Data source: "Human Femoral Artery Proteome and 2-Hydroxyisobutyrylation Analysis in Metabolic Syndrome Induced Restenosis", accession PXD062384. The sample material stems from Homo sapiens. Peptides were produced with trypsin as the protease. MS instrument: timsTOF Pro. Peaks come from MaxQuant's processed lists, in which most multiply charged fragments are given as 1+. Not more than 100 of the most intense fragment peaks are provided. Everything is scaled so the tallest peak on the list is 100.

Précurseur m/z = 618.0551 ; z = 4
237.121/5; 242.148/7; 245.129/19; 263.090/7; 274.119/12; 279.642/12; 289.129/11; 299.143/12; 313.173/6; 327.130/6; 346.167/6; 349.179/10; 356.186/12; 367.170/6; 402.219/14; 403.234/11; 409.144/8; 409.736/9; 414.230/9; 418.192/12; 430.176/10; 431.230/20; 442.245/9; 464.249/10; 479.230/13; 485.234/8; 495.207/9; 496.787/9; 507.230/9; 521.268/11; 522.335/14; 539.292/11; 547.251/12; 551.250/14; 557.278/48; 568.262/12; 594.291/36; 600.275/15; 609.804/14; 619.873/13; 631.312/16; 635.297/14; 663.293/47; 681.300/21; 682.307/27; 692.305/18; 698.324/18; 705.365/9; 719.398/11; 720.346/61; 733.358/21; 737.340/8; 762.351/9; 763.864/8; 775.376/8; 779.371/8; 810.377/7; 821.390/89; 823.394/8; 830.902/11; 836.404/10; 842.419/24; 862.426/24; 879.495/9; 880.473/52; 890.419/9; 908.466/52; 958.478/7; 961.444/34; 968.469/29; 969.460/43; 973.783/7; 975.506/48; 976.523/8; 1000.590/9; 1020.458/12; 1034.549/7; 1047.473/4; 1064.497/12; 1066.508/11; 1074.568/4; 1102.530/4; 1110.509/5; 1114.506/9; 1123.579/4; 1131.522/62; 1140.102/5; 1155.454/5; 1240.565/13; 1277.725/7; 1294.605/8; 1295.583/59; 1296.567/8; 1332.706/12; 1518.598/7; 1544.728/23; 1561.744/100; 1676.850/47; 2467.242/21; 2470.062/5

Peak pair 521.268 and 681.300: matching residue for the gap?
Delta = 160.032; match: cysteine (C) with carbamidomethylation (residue mass 160.031).

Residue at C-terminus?
Arginine, R.

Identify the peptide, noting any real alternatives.
SGKFTC(cam)KVPGLYYFTYHASSR
How sure: 99%

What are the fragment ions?
- 245.129: y2-NH3
- 349.179: y3
- 402.219: b4-H2O
- 431.230: int(PGLY)
- 521.268: b5
- 557.278: y5
- 594.291: int(PGLYY)
- 663.293: b6-H2O
- 681.300: b6
- 720.346: y6
- 821.390: y7
- 830.902: y14 2+
- 880.473: a8
- 908.466: b8
- 968.469: y8
- 1114.506: y9-NH3
- 1131.522: y9
- 1294.605: y10
- 1544.728: y13-NH3
- 1561.744: y13

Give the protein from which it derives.
Complement C1q subcomponent subunit B (C1QB, P02746), residues 157 to 177.